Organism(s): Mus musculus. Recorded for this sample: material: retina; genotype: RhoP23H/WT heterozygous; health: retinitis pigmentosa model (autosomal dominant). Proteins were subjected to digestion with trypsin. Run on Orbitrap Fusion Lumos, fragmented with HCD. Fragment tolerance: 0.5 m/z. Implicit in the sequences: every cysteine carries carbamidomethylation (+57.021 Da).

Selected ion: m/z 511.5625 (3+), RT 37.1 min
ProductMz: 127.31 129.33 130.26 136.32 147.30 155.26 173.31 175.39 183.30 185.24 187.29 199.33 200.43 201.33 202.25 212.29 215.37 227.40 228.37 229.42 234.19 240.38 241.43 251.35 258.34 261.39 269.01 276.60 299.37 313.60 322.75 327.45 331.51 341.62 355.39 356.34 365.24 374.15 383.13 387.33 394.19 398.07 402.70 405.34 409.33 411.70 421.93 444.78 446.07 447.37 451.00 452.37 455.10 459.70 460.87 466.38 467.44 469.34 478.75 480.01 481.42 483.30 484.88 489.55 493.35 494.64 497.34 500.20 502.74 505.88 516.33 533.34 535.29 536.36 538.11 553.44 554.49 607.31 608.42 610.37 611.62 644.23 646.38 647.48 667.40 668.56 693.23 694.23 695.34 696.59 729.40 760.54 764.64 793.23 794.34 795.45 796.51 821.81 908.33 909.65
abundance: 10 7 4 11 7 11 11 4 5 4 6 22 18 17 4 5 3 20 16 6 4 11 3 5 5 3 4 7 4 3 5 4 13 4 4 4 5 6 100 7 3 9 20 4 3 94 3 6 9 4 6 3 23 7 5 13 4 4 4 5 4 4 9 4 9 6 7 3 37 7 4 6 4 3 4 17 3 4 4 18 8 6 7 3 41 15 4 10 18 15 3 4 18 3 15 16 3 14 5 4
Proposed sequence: LHMDM[Oxidation]ENLQEEK (70%); or LHM[Oxidation]DMENLQEEK (20%)
The site of the modification is ambiguous.
Protein match: Sarcolemmal membrane-associated protein (Slmap, Q3URD3)
Protein positions: 572-583
Peak assignments, taking the likeliest candidate: 694.23 = b11^2+; 646.38 = y5; 497.34 = b4; 533.34 = y4; 644.23 = b5; 405.34 = y3; 647.48 = y5 isotope